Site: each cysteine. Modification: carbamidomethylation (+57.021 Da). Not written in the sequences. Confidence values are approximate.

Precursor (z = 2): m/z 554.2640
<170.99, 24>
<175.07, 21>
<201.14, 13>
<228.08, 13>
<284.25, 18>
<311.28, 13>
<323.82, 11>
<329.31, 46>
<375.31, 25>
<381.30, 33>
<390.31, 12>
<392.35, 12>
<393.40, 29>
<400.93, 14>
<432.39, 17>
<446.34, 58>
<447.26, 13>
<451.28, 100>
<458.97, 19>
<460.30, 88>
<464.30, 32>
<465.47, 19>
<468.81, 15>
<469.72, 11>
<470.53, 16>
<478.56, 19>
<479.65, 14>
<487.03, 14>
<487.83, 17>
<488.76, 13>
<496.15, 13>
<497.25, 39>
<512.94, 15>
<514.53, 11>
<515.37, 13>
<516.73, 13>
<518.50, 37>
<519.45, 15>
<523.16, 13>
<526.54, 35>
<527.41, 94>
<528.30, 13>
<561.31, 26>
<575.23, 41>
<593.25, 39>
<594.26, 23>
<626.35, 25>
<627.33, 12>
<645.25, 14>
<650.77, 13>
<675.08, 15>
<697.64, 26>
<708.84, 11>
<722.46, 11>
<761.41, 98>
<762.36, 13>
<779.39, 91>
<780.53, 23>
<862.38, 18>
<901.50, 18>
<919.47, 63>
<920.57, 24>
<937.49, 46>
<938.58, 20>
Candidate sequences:
1) ARTMSEQER, probability 0.75
Observed mass: 1106.513 Da
Matched peaks: 175.07: y1, 432.39: y3, 561.31: y4, 779.39: y6, 390.31: y6^2+, 228.08: b2, 329.31: b3, 460.30: b4, 862.38: y7-18, 311.28: b3-18, 780.53: y6 13C

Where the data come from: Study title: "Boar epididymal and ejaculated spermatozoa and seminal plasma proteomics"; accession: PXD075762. Derived from Sus scrofa domesticus. Experimental condition: strain: Pietrain; material: ejaculated spermatozoa; health: mature fertile; fraction: gel band 18; extract: SDS extraction, SDS-PAGE in-gel tryptic digest. Protease used: trypsin. These are CID spectra acquired on LTQ Orbitrap Velos. Fragment masses are of low resolution, good to about 0.5 m/z.